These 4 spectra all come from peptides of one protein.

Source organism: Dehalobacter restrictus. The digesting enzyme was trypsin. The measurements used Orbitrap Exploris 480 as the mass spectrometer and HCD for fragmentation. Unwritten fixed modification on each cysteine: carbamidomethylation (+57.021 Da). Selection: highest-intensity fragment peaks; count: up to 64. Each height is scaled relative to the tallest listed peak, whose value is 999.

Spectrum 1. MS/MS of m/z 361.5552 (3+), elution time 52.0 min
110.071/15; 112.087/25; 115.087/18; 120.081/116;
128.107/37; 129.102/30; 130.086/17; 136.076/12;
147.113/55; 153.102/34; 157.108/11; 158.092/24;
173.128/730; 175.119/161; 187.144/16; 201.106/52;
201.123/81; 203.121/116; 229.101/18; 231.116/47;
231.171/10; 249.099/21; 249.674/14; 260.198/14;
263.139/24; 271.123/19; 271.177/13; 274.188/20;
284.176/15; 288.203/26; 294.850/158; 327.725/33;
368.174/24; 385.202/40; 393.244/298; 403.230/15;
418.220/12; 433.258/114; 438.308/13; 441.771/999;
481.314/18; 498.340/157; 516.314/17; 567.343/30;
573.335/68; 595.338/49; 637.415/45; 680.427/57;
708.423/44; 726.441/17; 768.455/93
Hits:
- SLPMRPIIR: 99%
Matched peaks: 441.77: y7²⁺, 173.13: a2, 393.24: y6²⁺, 175.12: y1, 294.85: y7³⁺, 498.34: y4, 433.26: y7-NH3²⁺, 768.46: y6-NH3, 201.12: b2, 201.11: int PM-CO, 595.34: int PMRPI, 637.42: y5-NH3, 708.42: int PMRPII, 385.20: int PMR, 327.73: y5²⁺, 288.20: y2, 112.09: imm. R-NH3, 158.09: y1-NH3, 229.10: int PM, 481.31: y4-NH3, 249.67: y4²⁺, 271.18: y2-NH3, 157.11: y1-H2O

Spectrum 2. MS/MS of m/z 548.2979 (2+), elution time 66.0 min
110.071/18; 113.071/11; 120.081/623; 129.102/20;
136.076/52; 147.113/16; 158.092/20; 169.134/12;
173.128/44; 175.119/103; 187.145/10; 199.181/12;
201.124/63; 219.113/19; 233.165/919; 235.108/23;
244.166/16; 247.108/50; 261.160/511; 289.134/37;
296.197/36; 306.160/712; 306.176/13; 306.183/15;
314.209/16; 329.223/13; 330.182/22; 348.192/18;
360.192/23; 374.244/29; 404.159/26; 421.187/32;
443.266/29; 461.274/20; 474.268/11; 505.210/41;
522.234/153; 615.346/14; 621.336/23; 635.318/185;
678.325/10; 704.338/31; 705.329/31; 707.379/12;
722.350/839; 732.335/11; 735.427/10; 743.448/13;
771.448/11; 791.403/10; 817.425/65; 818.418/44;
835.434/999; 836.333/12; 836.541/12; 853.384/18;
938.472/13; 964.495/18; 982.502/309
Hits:
- IFLSLTDMR: 99%
Matched peaks: 835.43: y7, 233.17: a2, 722.35: y6, 306.16: y2, 120.08: imm. F, 261.16: b2, 982.50: y8, 635.32: y5, 522.23: y4, 175.12: y1, 817.43: y7-H2O, 201.12: int LS, 173.13: int LS-CO, 505.21: y4-NH3, 289.13: y2-NH3, 296.20: int LSL-H2O, 421.19: y3, 704.34: y6-H2O, 705.33: y6-NH3, 443.27: b4-H2O, 374.24: b3, 404.16: y3-NH3, 330.18: int FLS-H2O, 461.27: b4, 158.09: y1-NH3, 348.19: int FLS, 964.50: y8-H2O, 314.21: int LSL

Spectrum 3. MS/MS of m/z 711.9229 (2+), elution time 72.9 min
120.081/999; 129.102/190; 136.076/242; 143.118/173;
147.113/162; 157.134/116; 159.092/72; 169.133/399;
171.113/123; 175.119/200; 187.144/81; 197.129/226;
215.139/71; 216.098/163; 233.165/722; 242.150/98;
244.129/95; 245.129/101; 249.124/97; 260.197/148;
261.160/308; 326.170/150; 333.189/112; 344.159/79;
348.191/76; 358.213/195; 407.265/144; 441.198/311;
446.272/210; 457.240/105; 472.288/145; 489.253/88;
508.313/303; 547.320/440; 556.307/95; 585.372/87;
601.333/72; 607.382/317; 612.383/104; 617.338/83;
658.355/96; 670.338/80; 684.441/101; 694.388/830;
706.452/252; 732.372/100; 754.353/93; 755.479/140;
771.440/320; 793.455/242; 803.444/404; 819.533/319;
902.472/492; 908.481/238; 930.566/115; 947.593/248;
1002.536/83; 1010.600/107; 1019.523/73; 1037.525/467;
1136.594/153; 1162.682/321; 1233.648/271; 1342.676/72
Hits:
- LFSQQLVVTFLK: 99%
Matched peaks: 120.08: imm. F, 233.17: a2, 1162.68: y10, 819.53: y7, 607.38: y5, 261.16: b2, 508.31: y4, 706.45: y6, 947.59: y8, 129.10: y1-H2O, 147.11: y1, 260.20: y2, 407.27: y3, 930.57: y8-NH3, 457.24: int SQQL, 344.16: int SQQ, 348.19: b3

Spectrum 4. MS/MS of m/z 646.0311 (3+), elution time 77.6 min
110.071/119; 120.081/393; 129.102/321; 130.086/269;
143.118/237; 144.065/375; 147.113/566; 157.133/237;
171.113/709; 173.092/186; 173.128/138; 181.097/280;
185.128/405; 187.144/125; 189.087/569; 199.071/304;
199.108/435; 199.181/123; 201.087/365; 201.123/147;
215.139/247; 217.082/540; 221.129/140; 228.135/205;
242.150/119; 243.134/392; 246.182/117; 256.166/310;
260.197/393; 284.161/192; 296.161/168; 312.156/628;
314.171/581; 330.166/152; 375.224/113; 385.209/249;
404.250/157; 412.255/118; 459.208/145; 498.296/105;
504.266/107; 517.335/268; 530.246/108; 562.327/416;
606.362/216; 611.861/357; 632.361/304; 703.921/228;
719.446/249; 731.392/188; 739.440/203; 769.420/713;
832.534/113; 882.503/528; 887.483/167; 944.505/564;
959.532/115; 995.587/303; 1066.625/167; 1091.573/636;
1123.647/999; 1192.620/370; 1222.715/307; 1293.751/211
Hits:
- DTLEALAVGALLHDIGTVK: 99%
Matched peaks: 1123.65: y11, 769.42: y7, 171.11: int AV, 312.16: b3-H2O, 314.17: int LEA, 189.09: a2, 147.11: y1, 217.08: b2, 882.50: y8, 562.33: y11²⁺, 185.13: int AL, 243.13: int LE, 201.09: int EA, 611.86: y12²⁺, 129.10: y1-H2O, 256.17: int ALA, 1222.72: y12, 632.36: y6, 199.07: b2-H2O, 995.59: y9, 130.09: y1-NH3, 517.34: y5, 385.21: y7²⁺, 215.14: int TL, 157.13: int AL-CO, 143.12: int AV-CO, 703.92: y14²⁺, 1293.75: y13, 228.14: int AVG, 739.44: y15²⁺, 173.09: int EA-CO, 296.16: int LEA-H2O, 1066.63: y10, 404.25: y4, 330.17: b3, 201.12: int TV, 459.21: b4, 173.13: int TV-CO, 187.14: int TL-CO, 110.07: imm. H, 242.15: int GAL, 246.18: y2, 530.25: b5, 498.30: y9²⁺

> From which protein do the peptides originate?
HD domain-containing protein (GQ588_12350, A0A857DLW7).

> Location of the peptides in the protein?
IFLSLTDMR (113-121), DTLEALAVGALLHDIGTVK (150-168), LFSQQLVVTFLK (276-287), SLPMRPIIR (314-322).

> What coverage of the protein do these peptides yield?
49 of 353 amino acid residues (14%).